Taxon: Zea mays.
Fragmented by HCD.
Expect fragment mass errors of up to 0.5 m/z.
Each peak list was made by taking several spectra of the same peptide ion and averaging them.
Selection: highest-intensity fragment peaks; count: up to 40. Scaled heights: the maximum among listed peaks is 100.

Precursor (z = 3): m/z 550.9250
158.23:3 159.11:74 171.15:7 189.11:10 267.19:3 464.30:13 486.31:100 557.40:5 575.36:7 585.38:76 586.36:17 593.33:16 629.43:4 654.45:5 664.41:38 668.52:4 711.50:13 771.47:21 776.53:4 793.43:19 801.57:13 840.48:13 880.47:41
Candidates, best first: {"RVDDVWSEAEETSK": "99%"}
Modifications: none; Formula: C69H107N19O28; Bonds covered: 7 of 13
Assigned peaks: [(159.11, "Imm-W"), (464.30, "y4+"), (486.31, "b4+"), (557.40, "a5+"), (575.36, "y5-H2O+"), (585.38, "b5+"), (586.36, "b5+ 13C"), (593.33, "y5+"), (664.41, "y6+"), (771.47, "b6+"), (793.43, "y7+"), (840.48, "b7-H2O+"), (880.47, "y8+")]